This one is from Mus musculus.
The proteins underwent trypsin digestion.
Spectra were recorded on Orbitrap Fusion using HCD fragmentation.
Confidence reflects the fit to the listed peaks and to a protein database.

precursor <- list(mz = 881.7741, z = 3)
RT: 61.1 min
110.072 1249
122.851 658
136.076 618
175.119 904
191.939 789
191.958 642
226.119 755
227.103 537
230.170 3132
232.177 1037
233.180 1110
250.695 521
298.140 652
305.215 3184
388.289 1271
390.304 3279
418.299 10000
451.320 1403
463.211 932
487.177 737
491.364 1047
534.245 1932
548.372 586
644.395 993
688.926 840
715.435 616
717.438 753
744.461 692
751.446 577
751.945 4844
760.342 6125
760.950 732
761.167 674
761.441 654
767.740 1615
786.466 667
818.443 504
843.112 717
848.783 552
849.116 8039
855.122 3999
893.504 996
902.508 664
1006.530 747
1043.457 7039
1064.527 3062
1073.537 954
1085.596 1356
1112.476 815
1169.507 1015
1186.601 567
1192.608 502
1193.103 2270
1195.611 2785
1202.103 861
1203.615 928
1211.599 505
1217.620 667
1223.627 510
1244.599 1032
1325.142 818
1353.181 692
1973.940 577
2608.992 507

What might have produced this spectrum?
{"(tmtpro)-LPEAATGK(tmtpro)GS(ph)PGEPEAGAC(cam)R": 0.99}

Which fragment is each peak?
418.299 is b(1), 849.116 is prec-98(3+), 1043.457 is y(10), 760.342 is y(7), 751.945 is b(10)-98(2+), 390.304 is a(1), 305.215 is whole tag, 1064.527 is y(19)-98(2+), 534.245 is y(5), 1169.507 is y(12)-98, 893.504 is b(13)-98(2+), 644.395 is b(3), 463.211 is y(4), 175.119 is y(1), 688.926 is b(8)(2+), 1112.476 is y(11)-98, 717.438 is b(9)(2+), 786.466 is b(5), 298.140 is internal PEA, 715.435 is b(4), 227.103 is internal PE